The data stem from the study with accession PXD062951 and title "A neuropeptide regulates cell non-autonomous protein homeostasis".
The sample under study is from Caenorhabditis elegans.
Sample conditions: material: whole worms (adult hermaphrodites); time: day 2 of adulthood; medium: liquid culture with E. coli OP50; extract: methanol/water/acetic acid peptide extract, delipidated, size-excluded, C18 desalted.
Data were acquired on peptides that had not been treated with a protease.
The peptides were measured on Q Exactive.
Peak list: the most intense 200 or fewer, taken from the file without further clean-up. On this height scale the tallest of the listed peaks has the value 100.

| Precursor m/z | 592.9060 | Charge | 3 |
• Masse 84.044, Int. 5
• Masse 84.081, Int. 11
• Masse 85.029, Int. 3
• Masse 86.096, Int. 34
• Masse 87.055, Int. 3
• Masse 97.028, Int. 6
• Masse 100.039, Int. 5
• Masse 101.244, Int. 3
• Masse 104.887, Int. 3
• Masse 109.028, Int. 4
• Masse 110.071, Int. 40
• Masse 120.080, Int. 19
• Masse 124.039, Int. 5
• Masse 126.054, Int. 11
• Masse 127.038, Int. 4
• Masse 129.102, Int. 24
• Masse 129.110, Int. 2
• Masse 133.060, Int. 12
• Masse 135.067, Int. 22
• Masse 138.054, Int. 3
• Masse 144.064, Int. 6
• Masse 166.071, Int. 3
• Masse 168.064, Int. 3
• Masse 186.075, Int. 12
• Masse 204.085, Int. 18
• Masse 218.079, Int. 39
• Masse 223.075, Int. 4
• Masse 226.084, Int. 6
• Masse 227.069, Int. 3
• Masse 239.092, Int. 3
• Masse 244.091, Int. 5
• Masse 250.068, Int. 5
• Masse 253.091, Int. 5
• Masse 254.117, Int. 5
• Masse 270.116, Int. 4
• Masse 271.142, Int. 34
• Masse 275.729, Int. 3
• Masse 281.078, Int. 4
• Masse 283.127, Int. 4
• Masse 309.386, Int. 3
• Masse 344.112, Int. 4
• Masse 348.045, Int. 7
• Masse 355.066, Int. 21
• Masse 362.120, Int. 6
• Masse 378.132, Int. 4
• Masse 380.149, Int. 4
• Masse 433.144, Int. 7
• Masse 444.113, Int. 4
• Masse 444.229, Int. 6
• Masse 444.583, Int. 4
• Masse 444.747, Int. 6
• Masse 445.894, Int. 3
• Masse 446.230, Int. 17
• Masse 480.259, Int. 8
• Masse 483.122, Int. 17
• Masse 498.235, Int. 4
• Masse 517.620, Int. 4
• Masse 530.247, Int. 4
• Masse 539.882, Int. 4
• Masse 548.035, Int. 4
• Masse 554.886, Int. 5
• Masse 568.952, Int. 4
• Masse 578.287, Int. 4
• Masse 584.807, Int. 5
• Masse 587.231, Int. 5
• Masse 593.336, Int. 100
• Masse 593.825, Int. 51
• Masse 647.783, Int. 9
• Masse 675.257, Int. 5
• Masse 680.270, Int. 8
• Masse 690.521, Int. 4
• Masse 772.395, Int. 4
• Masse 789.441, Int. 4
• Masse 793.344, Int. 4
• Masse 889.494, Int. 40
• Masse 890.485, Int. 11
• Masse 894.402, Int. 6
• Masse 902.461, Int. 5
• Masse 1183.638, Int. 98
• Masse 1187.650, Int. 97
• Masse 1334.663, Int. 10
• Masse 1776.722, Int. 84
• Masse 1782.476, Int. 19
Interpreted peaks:
- imm(H), 110.071
- imm(L/I), 86.096
- y1+, 133.060
- y12++, 647.783
- y6+, 680.270
- b8-H2O++, 433.144
- y8+, 894.402
- b2+, 253.091
- prec-NH3+++, 587.231
- b12++, 675.257
- y7+, 793.344
- y9++, 498.235
- y5++, 283.127
- y2+, 270.116
- imm(N), 87.055
Proposed sequence: HDDDPSDTTIDHTGHN (confidence 99%)
PTMs: none
Calculated mass: 1775.6983 Da
Precursor mass error: -1.2 ppm
Explained intensity: 14%
Backbone bonds with an ion: 10 of 15
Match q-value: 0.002
From protein: Filaggrin-like (CELE_F40F8.5, H2L2A2)
Order not shown by the fragments: H1-D2, P5-D7, T13-G14